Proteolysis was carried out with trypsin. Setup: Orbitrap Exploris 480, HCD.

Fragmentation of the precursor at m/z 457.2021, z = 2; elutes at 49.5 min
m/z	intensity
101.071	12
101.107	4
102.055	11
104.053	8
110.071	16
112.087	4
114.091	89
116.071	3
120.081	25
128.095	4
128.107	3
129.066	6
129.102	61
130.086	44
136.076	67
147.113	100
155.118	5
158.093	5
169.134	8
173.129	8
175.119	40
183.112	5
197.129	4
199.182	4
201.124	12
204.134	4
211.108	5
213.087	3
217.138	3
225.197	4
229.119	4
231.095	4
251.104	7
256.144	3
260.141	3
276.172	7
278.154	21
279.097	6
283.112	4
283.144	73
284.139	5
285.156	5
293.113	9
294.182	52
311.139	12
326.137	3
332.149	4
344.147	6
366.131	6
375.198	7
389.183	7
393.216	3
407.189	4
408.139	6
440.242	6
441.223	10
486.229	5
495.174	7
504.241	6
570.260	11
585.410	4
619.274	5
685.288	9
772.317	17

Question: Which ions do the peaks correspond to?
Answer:
147.113,y1
114.091,a1
136.076,imm Y
129.102,y1-H2O
130.086,y1-NH3
278.154,y2
772.317,y6
201.124,a2
570.260,y4
102.055,imm E
293.113,internal YE
685.288,y5
104.053,imm M
389.183,y3-H2O
251.104,internal DY-CO
495.174,internal SDYE
408.139,internal DYE
279.097,internal DY
344.147,b3
366.131,internal SDY
211.108,b2-H2O
101.107,imm K
229.119,b2
260.141,y2-H2O
326.137,b3-H2O

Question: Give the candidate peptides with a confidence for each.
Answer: [+42.0106]-VSDYEMK - 90%

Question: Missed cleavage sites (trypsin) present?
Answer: There are none.

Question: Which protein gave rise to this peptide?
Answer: Proliferating cell nuclear antigen (PCNA, O01377), residues 111 to 117.

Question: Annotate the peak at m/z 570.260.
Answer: The peak at m/z 570.260 is assigned to y4, which represents the last 4 residues (YEMK), charge 1+.